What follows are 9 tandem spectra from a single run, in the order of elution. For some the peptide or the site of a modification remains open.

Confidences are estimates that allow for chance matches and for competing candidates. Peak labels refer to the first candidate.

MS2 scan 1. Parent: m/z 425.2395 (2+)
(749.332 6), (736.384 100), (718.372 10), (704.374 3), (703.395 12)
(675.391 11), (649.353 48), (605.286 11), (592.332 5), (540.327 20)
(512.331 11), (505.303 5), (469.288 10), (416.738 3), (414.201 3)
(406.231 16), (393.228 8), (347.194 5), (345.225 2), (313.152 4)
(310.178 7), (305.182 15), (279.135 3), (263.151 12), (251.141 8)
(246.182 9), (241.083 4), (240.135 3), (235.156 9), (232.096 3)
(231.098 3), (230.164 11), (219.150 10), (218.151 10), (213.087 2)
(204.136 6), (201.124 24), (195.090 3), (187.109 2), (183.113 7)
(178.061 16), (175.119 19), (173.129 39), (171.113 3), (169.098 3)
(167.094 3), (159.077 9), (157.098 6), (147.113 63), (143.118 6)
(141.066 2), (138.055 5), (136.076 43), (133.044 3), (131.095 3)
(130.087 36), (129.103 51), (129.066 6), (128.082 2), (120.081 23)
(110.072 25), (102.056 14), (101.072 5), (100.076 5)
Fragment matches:
147.11: y1 +K
218.15: y2 +A
305.18: y3 +S
406.23: y4 +T
505.30: y5 +V
592.33: y6 +S
649.35: y7 +G
736.38: y8 +S
201.12: b2 +IS
129.10: y1-H2O
130.09: y1-NH3
718.37: y8-H2O
183.11: b2-H2O
240.14: b3-H2O
173.13: a2
141.07: internal SA-H2O
159.08: internal SA
169.10: internal SV-H2O
187.11: internal SV
Sequence: ISGSVTSAK
Confidence in the match: 99%
Also possible: none close
Modified residues: none | Calculated mass: 848.4603 Da

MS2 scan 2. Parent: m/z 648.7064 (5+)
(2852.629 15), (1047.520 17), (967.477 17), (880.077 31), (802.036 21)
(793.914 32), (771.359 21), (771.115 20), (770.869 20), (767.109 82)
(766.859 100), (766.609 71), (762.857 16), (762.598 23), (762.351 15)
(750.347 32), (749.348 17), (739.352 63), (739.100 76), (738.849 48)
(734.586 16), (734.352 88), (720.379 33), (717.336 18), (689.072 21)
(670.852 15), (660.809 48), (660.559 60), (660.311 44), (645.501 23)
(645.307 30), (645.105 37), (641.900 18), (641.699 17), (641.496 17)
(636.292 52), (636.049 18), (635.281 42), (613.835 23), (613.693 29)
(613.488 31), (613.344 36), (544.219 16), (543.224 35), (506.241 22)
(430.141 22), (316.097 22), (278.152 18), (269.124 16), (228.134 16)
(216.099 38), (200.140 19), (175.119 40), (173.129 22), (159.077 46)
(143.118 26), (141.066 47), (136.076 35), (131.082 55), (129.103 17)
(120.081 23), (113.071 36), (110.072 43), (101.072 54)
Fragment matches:
175.12: y1 +R
670.85: y11++
720.38: y12++ +V
793.91: y13++ +F
802.04: y19+++
880.08: y21+++ +PH
159.08: b2 +GT
141.07: b2-H2O
269.12: b3-H2O
131.08: a2
645.11: p-H2O^5
101.07: Imm-Q
110.07: Imm-H
120.08: Imm-F
136.08: Imm-Y
645.31: p-H2O^5 M+1
Sequence: GTQSLN(deam)PHNDYC(cam)QHFVDTGHRPQNFIR
Confidence in the match: 30%
Also possible: GTQSLNPHN(deam)DYC(cam)QHFVDTGHRPQNFIR (25%); GTQSLNPHNDYC(cam)Q(deam)HFVDTGHRPQNFIR (15%); GTQSLNPHNDYC(cam)QHFVDTGHRPQNFIR via the M+1 peak (15%)

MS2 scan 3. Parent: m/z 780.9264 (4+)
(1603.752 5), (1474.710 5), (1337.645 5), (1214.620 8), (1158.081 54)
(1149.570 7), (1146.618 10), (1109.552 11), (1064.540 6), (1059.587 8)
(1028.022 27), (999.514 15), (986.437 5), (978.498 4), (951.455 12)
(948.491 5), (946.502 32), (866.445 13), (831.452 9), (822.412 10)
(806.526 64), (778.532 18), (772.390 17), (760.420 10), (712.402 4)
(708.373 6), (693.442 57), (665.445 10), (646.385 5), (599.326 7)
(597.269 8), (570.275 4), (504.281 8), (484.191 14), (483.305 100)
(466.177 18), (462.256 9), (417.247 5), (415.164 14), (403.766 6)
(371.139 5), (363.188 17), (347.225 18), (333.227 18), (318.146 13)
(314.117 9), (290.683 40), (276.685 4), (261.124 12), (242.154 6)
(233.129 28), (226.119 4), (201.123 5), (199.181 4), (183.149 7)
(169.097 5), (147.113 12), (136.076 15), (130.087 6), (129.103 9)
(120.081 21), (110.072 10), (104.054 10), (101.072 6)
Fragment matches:
147.11: y1 +K
417.25: y4 +GNV
504.28: y5 +S
708.37: y7 +GF
822.41: y8 +N
951.46: y9 +E
1064.54: y10 +L
1337.65: y12 +C(cam)L
1474.71: y13 +H
1603.75: y14 +E
999.51: y18++
1028.02: y19++ +G
1109.55: y20++ +Y
1158.08: y21++ +P
772.39: y21+++
1214.62: y22++ +L
483.31: b4
242.15: b4++
290.68: b5++ +P
693.44: b6 +L
347.23: b6++
806.53: b7 +L
403.77: b7++
646.39: b12++
129.10: y1-H2O
130.09: y1-NH3
1149.57: y21-NH3++
665.45: a6
778.53: a7
169.10: internal PA
226.12: internal GPA
233.13: internal PY-CO
261.12: internal PY
318.15: internal PYG
110.07: Imm-H
120.08: Imm-F
136.08: Imm-Y
Sequence: RVLNPLLPYGPALIEHC(cam)LLENGFSGNVK
Confidence in the match: 99%
Also possible: none close
Modified residues: carbamidomethylation on C17 | Calculated mass: 3119.6590 Da

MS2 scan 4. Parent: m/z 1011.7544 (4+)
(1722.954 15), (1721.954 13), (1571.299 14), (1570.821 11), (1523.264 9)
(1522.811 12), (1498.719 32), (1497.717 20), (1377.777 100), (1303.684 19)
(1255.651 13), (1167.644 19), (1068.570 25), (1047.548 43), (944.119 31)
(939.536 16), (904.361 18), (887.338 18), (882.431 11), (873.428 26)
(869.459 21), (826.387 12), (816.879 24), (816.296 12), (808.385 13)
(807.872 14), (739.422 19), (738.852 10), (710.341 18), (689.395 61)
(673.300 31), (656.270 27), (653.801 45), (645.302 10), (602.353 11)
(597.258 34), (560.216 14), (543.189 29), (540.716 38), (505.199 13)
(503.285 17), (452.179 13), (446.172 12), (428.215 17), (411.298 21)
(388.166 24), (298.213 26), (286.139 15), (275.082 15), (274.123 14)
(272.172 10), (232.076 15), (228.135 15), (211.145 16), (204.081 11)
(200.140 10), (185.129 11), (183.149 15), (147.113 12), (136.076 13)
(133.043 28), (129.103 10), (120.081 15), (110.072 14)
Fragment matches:
147.11: y1 +K
503.29: y4 +NLE
602.35: y5 +V
939.54: y8 +SIH
1068.57: y9 +E
1167.64: y10 +V
1377.78: y12 +PL
689.40: y12++
1721.95: y16
1570.82: y29++
1047.55: y29+++
286.14: b3 +GDL
446.17: b4 +C(cam)
560.22: b5 +N
673.30: b6 +L
904.36: b8 +C(cam)A
129.10: y1-H2O
543.19: b5-NH3
656.27: b6-NH3
887.34: b8-NH3
645.30: a6
183.15: internal LP-CO
185.13: internal AI
200.14: internal NL-CO
204.08: internal C(cam)A-CO
211.15: internal LP
228.14: internal NL
232.08: internal C(cam)A
274.12: internal LC(cam)
275.08: internal C(cam)N
298.21: internal AIL
388.17: internal LC(cam)N
411.30: internal AILI
110.07: Imm-H
133.04: Imm-C(cam)
1722.95: y16 M+1
Sequence: GDLC(cam)NLC(cam)APPDMC(cam)DVGHAILIGSSLPLVESIHVNLEK
Confidence in the match: 90%
Also possible: none close
Modified residues: carbamidomethylation on C4, carbamidomethylation on C7 and carbamidomethylation on C13 | Calculated mass: 4042.9625 Da

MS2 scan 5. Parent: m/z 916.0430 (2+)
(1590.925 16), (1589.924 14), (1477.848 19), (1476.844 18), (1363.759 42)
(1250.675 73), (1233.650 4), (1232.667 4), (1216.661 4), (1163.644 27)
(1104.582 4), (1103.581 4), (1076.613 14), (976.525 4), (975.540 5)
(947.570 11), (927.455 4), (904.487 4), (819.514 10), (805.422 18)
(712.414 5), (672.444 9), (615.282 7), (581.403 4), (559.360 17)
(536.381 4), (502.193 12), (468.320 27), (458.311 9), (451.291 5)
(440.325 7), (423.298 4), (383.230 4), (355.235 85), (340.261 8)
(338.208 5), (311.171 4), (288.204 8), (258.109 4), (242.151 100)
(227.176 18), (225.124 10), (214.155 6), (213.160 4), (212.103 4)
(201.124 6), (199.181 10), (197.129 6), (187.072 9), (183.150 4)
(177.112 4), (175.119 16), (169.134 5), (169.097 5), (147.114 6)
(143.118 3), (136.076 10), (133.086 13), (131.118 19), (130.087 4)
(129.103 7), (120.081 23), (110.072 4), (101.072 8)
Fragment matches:
175.12: y1 +R
288.20: y2 +I
458.31: y4 +GL
559.36: y5 +T
672.44: y6 +I
819.51: y7 +F
947.57: y8 +Q
1076.61: y9 +E
1163.64: y10 +S
1250.68: y11 +S
1363.76: y12 +L
1476.84: y13 +L
1589.92: y14 +L
242.15: b2 +LQ
355.24: b3 +L
468.32: b4 +L
581.40: b5 +L
1232.67: y11-H2O
1233.65: y11-NH3
225.12: b2-NH3
338.21: b3-NH3
451.29: b4-NH3
214.16: a2
440.33: a4
199.18: internal LL-CO
201.12: internal LS
227.18: internal LL
258.11: internal EQ
340.26: internal LLL
101.07: Imm-Q
120.08: Imm-F
1477.85: y13 M+1
1590.93: y14 M+1
Sequence: LQLLLSSEQFITGLIR
Confidence in the match: 99%
Also possible: none close
Modified residues: none | Calculated mass: 1830.0615 Da

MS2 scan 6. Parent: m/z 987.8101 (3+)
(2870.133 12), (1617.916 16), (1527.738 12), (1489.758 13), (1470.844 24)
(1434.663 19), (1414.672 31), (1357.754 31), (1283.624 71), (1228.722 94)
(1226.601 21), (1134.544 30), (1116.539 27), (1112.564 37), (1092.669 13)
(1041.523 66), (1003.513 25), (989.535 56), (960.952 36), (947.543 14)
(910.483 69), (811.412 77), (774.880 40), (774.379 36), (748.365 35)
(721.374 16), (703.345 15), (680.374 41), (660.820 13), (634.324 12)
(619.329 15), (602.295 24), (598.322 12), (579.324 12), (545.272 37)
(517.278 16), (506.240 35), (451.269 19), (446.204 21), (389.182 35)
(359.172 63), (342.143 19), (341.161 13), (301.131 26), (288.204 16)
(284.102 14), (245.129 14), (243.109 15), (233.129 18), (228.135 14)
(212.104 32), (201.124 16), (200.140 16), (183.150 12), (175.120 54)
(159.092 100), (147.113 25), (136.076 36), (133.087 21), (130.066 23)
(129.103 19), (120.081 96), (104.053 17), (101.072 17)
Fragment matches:
175.12: y1 +R
288.20: y2 +I
451.27: y3 +Y
579.32: y4 +Q
680.37: y5 +T
811.41: y6 +M
910.48: y7 +V
1041.52: y8 +M
1112.56: y9 +A
1226.60: y10 +N
1283.62: y11 +G
1414.67: y12 +M
1527.74: y13 +L
389.18: b3 +PYQ
446.20: b4 +G
545.27: b5 +V
602.30: b6 +G
703.35: b7 +T
1134.54: b12
1434.66: b14 +WN
1116.54: b12-H2O
233.13: a2
517.28: a5
200.14: internal NL-CO
201.12: internal SL
228.14: internal NL
243.11: internal GNA
301.13: internal WN
101.07: Imm-Q
104.05: Imm-M
136.08: Imm-Y
159.09: Imm-W
Sequence: PYQGVGTGSSSLWNLMGNAMVMTQYIR
Confidence in the match: 99%
Also possible: none close
Modified residues: none | Calculated mass: 2960.3983 Da

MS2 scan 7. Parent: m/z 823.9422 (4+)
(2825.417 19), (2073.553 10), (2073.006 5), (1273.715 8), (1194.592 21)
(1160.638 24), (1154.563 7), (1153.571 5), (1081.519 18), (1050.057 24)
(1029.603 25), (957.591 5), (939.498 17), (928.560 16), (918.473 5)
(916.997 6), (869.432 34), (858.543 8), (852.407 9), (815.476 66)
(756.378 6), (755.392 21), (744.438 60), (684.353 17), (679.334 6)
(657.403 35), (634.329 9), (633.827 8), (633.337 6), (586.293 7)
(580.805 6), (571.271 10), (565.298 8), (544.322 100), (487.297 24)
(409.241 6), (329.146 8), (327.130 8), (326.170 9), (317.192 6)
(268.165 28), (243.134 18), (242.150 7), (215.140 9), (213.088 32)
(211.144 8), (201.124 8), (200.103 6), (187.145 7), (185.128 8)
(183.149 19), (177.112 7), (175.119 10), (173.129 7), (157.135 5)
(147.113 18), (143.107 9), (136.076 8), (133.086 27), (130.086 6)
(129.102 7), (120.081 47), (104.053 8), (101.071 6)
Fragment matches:
175.12: y1 +R
317.19: y3 +AA
487.30: y5 +GL
544.32: y6 +G
657.40: y7 +I
744.44: y8 +S
815.48: y9 +A
928.56: y10 +L
1029.60: y11 +T
1160.64: y12 +M
1273.72: y13 +L
1050.06: y21++
243.13: b2 +IE
571.27: b5 +EAQ
684.35: b6 +L
755.39: b7 +A
869.43: b8 +N
1081.52: b10 +PD
1194.59: b11 +I
852.41: b8-NH3
215.14: a2
157.14: internal LA-CO
173.13: internal SI-CO
183.15: internal IP-CO
185.13: internal LA
200.10: internal AQ
201.12: internal SI
211.14: internal IP
213.09: internal PD
242.15: internal QL
268.17: internal PLG
326.17: internal PDI
327.13: internal NPD
329.15: internal EAQ
565.30: internal PLGPAE
101.07: Imm-Q
104.05: Imm-M
120.08: Imm-F
Sequence: IEEAQLANPDIPLGPAENFLMTLASIGGLAAR
Confidence in the match: 99%
Also possible: none close
Modified residues: none | Calculated mass: 3291.7173 Da

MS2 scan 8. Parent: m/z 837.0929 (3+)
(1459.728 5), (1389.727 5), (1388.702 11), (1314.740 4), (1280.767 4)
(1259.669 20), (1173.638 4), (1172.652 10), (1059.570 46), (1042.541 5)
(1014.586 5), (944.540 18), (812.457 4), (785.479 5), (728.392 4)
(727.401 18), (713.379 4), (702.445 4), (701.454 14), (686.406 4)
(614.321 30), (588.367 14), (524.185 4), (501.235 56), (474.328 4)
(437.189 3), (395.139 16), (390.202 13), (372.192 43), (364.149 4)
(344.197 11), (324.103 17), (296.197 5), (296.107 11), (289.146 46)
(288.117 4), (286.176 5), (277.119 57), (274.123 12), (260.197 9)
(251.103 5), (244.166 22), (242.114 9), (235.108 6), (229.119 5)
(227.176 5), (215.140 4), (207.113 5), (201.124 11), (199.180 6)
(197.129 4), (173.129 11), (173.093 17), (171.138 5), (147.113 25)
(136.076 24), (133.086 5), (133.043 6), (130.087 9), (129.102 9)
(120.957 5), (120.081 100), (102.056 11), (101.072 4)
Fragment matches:
147.11: y1 +K
260.20: y2 +L
474.33: y4 +TL
588.37: y5 +N
701.45: y6 +L
944.54: y8 +DQ
1059.57: y9 +D
1172.65: y10 +I
1259.67: y11 +S
372.19: b3 +(pyro)-QLF
501.24: b4 +E
614.32: b5 +L
727.40: b6 +L
129.10: y1-H2O
130.09: y1-NH3
286.18: y5-NH3++
1042.54: y9-NH3
207.11: b2-H2O
197.13: a2
344.20: a3
173.13: internal SI-CO
199.18: internal LL-CO
201.12: internal SI
215.14: internal TL
227.18: internal LL
229.12: internal ID
235.11: internal YA
274.12: internal LC(cam)
277.12: internal FE
288.12: internal AES
296.11: internal C(cam)Y-CO
324.10: internal C(cam)Y
364.15: internal YAE
390.20: internal LFE
395.14: internal C(cam)YA
524.19: internal C(cam)YAE
101.07: Imm-Q
102.06: Imm-E
120.08: Imm-F
133.04: Imm-C(cam)
136.08: Imm-Y
Sequence: (pyro)-QLFELLC(cam)YAESIDDQLNTLLK
Confidence in the match: 99%
Also possible: none close
Modified residues: cyclisation to pyroglutamate on the N-terminus and carbamidomethylation on C7 | Calculated mass: 2508.2458 Da

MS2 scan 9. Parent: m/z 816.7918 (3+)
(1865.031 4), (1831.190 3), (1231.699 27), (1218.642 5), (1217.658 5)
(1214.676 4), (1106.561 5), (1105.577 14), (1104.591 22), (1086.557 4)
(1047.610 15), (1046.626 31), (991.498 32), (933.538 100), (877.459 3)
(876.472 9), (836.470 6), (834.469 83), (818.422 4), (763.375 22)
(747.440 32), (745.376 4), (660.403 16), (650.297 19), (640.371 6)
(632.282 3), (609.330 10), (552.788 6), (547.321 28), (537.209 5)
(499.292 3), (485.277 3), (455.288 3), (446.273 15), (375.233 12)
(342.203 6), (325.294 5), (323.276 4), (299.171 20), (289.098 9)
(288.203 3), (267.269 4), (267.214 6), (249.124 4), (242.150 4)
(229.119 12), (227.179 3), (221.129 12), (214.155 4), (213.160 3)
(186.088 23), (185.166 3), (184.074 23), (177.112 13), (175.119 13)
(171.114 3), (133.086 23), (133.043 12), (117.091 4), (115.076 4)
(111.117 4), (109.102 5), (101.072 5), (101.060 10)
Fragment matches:
175.12: y1 +R
288.20: y2 +L
375.23: y3 +S
446.27: y4 +A
547.32: y5 +T
660.40: y6 +I
747.44: y7 +S
834.47: y8 +S
933.54: y9 +V
1046.63: y10 +I
171.11: a2
185.17: internal IV-CO
213.16: internal IV
214.16: internal QI-CO
229.12: internal LN(deam)
242.15: internal QI
101.07: Imm-Q
Sequence: PTYTNLN(deam)RLISQIVSSITASLR
Confidence in the match: 30%
Also possible: PTYTN(deam)LNRLISQIVSSITASLR (30%); PTYTNLNRLISQ(deam)IVSSITASLR (20%); PTYTNLNRLISQIVSSITASLR via the M+1 peak (5%)

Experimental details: The sample comes from Homo sapiens. Digestion enzyme: trypsin. Peptide fragmentation: HCD.